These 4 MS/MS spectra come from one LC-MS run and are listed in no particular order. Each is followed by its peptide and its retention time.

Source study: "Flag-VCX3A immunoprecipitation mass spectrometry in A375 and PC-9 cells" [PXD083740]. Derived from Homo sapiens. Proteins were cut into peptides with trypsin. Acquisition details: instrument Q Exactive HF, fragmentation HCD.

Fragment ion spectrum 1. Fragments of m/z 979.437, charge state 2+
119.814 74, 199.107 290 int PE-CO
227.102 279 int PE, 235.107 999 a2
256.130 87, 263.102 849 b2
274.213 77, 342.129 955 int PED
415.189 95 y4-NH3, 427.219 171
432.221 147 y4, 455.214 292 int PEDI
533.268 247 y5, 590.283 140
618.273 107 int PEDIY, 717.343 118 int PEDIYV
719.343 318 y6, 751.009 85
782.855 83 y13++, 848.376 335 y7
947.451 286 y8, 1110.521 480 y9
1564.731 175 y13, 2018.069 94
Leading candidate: DFMPEDIYVEWTNNGK
Reliability: near certain, 99%
tR = 50.2 min

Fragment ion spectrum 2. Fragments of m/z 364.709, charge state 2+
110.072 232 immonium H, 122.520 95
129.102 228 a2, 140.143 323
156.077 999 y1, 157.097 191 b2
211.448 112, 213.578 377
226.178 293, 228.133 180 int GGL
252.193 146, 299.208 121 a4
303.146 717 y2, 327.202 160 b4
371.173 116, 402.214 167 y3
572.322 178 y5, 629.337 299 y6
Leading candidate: VGGLVFH
Reliability: near certain, 99%
tR = 30.3 min

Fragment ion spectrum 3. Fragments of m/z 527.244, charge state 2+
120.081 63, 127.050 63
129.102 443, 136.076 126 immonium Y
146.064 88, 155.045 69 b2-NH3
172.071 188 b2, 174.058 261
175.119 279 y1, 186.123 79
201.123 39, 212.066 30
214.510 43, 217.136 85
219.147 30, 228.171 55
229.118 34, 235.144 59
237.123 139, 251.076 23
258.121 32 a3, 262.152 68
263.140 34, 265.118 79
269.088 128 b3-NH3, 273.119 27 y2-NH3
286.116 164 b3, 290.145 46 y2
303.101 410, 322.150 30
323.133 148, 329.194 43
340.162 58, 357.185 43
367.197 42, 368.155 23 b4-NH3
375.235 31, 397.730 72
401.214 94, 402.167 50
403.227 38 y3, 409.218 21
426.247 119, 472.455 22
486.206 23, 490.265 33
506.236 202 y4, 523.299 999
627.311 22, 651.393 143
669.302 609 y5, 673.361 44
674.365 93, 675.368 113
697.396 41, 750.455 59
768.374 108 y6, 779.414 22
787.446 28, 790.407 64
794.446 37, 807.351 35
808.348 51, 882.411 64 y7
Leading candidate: GNNVYCLDR
Reliability: near certain, 99%
tR = 23.8 min

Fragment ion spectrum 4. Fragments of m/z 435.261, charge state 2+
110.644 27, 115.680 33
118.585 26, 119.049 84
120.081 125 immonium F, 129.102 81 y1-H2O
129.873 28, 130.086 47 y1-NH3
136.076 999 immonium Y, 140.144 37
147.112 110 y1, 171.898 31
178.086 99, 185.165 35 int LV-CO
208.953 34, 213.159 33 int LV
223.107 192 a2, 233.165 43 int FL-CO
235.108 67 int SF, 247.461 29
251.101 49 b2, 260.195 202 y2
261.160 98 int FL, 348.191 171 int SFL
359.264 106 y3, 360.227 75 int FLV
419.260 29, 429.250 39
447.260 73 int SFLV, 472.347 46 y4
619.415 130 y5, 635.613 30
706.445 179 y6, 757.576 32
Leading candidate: YSFLVLK
Reliability: near certain, 99%
tR = 42.4 min